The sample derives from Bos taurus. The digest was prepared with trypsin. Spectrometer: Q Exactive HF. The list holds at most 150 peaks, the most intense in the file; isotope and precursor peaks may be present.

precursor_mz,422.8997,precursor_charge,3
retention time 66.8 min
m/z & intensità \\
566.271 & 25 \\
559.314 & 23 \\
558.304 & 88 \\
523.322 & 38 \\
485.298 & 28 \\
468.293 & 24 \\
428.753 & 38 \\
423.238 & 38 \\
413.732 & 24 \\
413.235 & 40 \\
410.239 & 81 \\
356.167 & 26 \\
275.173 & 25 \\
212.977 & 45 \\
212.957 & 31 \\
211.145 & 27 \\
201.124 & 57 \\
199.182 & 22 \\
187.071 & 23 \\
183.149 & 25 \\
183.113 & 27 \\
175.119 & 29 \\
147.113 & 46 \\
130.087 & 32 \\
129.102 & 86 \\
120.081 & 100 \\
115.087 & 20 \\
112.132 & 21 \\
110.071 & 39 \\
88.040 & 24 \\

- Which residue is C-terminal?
  Lysine (K)

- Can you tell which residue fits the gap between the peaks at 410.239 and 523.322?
  Gap of 113.083 observed, consistent with residue mass 113.084 for leucine or isoleucine (L/I).

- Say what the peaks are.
  88.040 = imm. D | 129.102 = y(1)-H2O | 130.087 = y(1)-NH3 | 147.113 = y(1) | 183.149 = a(2) | 211.145 = b(2) | 275.173 = y(2) | 410.239 = b(4) | 523.322 = b(5) | 558.304 = y(4)

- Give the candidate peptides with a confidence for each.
  PLAQLADPWQK
Est. probability: 99%

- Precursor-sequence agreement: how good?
  The error is +0.4 ppm relative to the theoretical m/z of 422.8996.

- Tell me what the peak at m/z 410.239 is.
  The peak at m/z 410.239 belongs to b(4), i.e. the first 4 residues (PLAQ), charge 1+.

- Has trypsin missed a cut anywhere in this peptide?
  Zero.

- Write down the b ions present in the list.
  b2, b4 and b5.